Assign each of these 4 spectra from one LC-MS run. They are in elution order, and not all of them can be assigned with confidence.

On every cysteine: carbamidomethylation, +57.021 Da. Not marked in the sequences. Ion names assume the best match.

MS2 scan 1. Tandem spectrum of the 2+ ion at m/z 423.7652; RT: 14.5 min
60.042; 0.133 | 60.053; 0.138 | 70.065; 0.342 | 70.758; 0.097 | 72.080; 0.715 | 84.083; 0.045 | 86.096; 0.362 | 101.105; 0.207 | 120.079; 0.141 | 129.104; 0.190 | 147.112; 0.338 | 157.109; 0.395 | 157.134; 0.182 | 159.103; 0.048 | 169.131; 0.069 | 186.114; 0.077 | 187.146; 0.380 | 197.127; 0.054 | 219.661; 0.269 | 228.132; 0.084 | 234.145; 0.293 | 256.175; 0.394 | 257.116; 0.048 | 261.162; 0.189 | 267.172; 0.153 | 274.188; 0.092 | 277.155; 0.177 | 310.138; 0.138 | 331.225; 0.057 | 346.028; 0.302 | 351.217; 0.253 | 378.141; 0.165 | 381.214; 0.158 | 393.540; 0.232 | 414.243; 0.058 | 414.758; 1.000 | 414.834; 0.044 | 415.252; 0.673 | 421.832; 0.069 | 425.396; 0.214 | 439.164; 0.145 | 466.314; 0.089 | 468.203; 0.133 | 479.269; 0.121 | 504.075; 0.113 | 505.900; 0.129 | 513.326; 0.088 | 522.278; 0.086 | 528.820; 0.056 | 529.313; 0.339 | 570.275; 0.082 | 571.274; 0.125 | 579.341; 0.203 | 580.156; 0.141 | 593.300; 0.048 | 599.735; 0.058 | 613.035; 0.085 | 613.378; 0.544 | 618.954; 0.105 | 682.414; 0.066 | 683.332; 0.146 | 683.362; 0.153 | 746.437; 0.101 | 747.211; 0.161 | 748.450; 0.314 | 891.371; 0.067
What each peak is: 147.112 = y(1) +K | 234.145 = y(2) +S | 381.214 = y(3) +F | 256.175 = b(2) +RV | 466.314 = b(4) +PL | 613.378 = b(5) +F | 682.414 = b(6)-H2O | 414.758 = parent-H2O²⁺ | 415.252 = parent-NH3²⁺ | 197.127 = VP internal | 261.162 = LF internal | 70.065 = immonium P | 72.080 = immonium V | 86.096 = immonium L/I | 120.079 = immonium F
Proposed peptide: RVPLFSK
Match confidence: medium

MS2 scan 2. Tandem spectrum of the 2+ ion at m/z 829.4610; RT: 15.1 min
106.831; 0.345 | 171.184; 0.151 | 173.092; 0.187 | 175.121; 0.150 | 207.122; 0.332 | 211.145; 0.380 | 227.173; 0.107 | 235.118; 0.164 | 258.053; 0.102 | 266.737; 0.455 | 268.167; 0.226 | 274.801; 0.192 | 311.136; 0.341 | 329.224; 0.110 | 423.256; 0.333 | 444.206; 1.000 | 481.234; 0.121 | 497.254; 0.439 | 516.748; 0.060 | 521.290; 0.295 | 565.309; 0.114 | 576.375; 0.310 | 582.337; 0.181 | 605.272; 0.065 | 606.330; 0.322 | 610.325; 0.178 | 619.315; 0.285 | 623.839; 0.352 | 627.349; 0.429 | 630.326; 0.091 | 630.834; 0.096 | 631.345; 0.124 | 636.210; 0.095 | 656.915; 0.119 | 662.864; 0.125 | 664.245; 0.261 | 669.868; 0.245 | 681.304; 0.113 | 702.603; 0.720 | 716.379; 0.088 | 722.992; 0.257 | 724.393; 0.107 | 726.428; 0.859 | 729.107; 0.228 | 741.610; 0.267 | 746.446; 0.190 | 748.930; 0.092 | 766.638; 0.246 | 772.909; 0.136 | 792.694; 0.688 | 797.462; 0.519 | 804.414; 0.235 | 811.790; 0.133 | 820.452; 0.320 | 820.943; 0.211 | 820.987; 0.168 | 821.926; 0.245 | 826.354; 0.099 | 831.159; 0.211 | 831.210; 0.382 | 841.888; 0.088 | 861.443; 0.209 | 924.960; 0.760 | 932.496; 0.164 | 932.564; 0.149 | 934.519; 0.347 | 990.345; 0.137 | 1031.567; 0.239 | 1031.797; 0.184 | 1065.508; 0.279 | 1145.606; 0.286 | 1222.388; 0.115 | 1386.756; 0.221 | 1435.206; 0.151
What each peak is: 175.121 = y(1) +R | 726.428 = y(6) | 797.462 = y(7) +A | 934.519 = y(8) +H | 1031.567 = y(9) +P | 1145.606 = y(10) +N | 630.326 = y(11)²⁺ +N | 716.379 = y(13)²⁺ +TA | 772.909 = y(14)²⁺ +L | 227.173 = b(2) +IL | 627.349 = b(6) | 724.393 = b(7) +P | 861.443 = b(8) +H | 932.496 = b(9) +A | 610.325 = b(6)-NH3 | 820.452 = parent-H2O²⁺ | 820.943 = parent-NH3²⁺
Proposed peptide: ILTANNPHAPQNIVR
Match confidence: high
Calculated mass: 1656.9060 Da | From protein: Dynein axonemal intermediate chain 1 (DNAI1, A0A9L0SDC8) | Protein positions: 63-77 | Taxon: Equus caballus

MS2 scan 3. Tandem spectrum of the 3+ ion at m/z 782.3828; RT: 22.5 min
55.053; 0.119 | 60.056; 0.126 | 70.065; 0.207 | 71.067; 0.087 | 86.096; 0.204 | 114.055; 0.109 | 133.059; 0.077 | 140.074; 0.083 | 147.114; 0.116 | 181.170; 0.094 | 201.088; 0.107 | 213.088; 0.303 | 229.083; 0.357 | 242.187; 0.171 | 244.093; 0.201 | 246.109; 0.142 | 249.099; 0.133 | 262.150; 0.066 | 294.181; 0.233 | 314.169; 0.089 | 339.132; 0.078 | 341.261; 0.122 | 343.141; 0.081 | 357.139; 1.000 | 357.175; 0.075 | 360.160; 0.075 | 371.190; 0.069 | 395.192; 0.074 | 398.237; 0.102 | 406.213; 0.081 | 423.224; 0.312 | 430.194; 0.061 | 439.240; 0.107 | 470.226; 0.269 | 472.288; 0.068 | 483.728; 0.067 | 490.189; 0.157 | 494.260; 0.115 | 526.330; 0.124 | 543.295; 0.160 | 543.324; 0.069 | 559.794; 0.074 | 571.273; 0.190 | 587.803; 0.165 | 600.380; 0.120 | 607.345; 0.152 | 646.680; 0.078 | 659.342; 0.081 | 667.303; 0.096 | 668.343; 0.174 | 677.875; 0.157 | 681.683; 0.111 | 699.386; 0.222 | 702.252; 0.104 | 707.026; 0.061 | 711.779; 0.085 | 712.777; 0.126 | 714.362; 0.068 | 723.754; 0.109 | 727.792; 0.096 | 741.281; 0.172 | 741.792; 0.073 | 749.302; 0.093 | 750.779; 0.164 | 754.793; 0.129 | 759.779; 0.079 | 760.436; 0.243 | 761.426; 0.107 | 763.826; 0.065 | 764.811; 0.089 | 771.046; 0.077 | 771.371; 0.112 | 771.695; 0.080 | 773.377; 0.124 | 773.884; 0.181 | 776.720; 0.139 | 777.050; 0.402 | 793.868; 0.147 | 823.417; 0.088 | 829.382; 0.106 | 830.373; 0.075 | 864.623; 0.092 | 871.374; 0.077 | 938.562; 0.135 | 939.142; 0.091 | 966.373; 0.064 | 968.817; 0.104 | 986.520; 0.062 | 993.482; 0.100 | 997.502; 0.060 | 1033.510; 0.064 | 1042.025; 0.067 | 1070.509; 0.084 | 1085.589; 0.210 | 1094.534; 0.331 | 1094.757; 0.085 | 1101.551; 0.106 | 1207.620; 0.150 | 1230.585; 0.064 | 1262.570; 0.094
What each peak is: none made
Proposed peptide: not identified

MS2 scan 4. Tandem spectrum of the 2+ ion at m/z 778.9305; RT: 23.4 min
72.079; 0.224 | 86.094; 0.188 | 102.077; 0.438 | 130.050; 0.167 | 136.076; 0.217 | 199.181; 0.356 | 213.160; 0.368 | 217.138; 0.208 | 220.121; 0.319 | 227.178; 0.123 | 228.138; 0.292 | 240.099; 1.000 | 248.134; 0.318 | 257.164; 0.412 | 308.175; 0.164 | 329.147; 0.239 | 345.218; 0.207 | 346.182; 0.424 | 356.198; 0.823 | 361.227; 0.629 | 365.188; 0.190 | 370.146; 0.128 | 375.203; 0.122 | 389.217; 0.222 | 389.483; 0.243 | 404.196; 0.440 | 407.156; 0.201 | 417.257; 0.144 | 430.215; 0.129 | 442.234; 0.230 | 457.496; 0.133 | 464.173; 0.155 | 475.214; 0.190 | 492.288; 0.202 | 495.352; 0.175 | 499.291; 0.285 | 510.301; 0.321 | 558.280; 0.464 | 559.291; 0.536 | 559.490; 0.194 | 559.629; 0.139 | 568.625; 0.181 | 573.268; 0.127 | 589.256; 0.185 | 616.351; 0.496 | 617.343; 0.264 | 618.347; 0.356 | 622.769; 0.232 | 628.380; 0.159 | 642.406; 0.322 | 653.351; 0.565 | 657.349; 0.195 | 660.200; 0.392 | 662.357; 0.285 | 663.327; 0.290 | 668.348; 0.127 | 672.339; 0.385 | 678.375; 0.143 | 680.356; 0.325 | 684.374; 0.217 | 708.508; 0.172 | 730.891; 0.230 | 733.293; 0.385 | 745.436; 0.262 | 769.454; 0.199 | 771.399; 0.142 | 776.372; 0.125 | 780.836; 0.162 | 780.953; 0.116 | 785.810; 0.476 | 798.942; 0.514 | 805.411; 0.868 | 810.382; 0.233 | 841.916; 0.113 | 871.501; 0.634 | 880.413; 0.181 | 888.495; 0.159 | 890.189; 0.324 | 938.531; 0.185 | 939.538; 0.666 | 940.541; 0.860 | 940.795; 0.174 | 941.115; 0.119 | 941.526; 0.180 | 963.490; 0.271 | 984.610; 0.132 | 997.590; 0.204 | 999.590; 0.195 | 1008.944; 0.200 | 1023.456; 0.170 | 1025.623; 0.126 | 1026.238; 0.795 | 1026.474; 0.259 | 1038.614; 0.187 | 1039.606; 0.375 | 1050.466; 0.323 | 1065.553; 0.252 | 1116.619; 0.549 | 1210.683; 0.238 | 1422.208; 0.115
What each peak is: 642.406 = y(6) | 871.501 = y(8) +QT | 329.147 = b(3) +EQA | 442.234 = b(4) +L | 573.268 = b(5) +M | 356.198 = y(3)-NH3 | 1210.683 = y(11)-H2O | 240.099 = b(2)-H2O | 668.348 = b(6)-H2O | 72.079 = immonium V | 86.094 = immonium L/I
Proposed peptide: EQALMIQTVGITPR
Match confidence: fairly high
Calculated mass: 1555.8392 Da | From protein: Adenylate kinase 8 (AK8, A0A9L0SF14) | Protein positions: 146-159 | Taxon: Equus caballus

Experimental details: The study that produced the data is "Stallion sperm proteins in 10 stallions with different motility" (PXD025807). Sampled organism(s): Equus caballus. Experimental condition: material: spermatozoa; method: reversed-phase UHPLC, positive ESI, Q-TOF, auto MS/MS, label-free. The peptides result from digestion with trypsin. The experiment used CID for fragmentation.